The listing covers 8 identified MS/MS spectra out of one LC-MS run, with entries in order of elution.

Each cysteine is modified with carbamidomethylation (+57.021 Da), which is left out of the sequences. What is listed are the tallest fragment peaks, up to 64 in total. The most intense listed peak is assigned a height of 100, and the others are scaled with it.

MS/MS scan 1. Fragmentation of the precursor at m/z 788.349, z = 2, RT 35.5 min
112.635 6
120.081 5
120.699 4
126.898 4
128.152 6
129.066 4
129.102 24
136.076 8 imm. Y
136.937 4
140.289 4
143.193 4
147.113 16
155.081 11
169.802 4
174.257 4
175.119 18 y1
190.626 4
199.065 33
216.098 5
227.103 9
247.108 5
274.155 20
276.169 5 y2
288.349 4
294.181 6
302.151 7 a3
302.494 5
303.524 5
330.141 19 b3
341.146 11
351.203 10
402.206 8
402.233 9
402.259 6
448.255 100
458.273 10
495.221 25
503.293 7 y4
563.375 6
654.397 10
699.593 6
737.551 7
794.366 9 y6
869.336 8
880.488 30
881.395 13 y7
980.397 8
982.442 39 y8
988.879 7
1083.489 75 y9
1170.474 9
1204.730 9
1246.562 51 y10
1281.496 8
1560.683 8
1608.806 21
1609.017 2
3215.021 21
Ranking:
1) NSQYTTSCMNLTR (99%)

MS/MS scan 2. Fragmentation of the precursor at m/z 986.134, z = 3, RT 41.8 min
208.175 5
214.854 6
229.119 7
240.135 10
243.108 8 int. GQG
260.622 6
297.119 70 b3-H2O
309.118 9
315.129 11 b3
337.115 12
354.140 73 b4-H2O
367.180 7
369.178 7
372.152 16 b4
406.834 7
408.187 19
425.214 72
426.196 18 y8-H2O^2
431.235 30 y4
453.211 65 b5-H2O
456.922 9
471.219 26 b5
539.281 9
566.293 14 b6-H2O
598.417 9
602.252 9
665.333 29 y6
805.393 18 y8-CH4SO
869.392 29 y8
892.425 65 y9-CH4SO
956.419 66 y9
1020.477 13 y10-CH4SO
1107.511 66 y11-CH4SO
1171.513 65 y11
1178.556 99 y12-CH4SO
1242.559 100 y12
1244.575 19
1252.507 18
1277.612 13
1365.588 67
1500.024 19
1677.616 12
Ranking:
1) EGQGVISLQM[+15.9949]GAGKDQVASQSGM[+15.9949]SFGAQR (90%)

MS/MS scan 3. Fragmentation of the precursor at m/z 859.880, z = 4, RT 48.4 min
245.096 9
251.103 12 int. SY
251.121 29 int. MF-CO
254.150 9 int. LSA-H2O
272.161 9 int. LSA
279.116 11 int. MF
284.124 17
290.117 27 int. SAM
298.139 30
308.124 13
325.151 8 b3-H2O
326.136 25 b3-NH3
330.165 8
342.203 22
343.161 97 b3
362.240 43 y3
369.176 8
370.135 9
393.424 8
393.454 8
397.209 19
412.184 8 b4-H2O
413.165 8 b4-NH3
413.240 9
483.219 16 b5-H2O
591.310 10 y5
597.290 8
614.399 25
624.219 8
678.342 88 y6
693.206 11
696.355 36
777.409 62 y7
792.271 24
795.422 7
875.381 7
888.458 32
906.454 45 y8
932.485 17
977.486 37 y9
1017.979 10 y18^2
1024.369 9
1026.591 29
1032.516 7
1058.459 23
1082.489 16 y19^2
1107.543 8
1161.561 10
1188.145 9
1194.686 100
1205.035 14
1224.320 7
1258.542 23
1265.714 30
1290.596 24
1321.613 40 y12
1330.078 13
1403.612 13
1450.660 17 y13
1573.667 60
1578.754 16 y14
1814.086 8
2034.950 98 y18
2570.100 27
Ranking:
1) NDLSAMFSYEDEPETEKESQEAEVSNDSKK (90%)

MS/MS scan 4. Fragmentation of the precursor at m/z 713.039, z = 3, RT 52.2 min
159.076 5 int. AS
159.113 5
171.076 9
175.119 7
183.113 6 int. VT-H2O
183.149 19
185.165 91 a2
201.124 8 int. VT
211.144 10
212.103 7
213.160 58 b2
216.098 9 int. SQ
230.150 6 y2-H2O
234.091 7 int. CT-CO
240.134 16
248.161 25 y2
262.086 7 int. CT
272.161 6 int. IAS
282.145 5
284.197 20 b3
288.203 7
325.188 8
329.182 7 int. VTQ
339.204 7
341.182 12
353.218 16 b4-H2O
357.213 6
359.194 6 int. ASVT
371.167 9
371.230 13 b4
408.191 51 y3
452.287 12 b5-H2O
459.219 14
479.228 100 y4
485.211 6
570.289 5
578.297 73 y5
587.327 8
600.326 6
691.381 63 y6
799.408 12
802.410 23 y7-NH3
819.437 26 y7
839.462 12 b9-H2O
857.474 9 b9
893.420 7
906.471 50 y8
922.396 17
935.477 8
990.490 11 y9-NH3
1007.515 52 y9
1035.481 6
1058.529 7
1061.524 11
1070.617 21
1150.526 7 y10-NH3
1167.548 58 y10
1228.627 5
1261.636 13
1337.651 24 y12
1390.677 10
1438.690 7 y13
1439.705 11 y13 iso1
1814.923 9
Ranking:
1) VIASVTQTGLCTSQLVACTK (99%)

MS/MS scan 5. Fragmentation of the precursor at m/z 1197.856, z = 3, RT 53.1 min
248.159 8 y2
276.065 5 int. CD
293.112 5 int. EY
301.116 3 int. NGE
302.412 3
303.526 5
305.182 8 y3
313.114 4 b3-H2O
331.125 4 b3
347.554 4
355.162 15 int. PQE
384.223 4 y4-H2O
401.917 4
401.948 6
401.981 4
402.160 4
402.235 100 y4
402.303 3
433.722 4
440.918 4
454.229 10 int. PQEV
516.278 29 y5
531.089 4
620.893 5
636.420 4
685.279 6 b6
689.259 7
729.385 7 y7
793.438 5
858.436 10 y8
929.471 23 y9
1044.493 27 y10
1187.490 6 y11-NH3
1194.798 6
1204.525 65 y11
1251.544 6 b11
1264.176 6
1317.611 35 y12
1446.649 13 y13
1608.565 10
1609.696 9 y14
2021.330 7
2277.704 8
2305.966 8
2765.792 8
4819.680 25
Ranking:
1) DTNPQEVGSHWSSSGLNGEYEICDAENVNPGTK (90%)

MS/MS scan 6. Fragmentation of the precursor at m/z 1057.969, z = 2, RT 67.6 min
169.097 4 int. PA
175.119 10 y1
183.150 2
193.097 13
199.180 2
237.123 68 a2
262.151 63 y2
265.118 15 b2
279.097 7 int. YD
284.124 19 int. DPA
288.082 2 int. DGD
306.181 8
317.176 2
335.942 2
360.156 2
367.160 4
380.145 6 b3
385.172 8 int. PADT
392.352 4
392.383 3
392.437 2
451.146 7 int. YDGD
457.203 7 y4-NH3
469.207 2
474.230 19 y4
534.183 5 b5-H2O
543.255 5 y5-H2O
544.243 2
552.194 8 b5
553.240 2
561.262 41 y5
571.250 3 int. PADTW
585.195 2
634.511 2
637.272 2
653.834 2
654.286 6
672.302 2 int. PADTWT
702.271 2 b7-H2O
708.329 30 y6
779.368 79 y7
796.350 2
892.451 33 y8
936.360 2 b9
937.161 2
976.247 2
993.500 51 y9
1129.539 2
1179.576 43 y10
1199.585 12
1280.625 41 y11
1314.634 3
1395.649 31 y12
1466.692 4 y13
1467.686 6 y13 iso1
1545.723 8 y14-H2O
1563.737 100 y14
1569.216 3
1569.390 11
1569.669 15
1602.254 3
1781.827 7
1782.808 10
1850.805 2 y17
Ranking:
1) TYDGDPADTWTIAFSPDSR (99%)

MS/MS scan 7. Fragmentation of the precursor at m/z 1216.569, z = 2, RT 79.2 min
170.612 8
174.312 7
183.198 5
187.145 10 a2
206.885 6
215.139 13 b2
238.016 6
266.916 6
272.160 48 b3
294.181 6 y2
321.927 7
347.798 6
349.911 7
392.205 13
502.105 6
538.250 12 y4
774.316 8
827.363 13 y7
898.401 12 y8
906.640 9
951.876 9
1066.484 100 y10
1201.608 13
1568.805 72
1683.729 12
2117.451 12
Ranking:
1) TLGLVDDFYNIDPAAGTMEDFK (90%)

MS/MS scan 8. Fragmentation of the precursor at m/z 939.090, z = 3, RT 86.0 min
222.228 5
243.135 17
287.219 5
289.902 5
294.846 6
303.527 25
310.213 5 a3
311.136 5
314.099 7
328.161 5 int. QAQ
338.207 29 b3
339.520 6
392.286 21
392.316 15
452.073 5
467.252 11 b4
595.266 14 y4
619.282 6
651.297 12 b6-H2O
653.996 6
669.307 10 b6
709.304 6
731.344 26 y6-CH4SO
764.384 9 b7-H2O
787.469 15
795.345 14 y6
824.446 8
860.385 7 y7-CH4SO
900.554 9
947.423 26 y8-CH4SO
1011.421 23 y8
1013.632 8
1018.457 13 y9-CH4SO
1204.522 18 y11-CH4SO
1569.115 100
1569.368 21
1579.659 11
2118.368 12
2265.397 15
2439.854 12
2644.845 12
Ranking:
1) [-17.0265]-QLLEDSLQAQQYFADASEAESWM[+15.9949]R (90%)

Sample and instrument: Species of origin: Schistosoma mansoni. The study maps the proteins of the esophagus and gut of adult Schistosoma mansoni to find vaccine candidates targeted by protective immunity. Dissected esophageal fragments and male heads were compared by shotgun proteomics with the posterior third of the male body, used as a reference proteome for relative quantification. The sample: material: esophageal fragment; time: adult, 45 days after mouse infection. Peptides were produced with trypsin as the protease.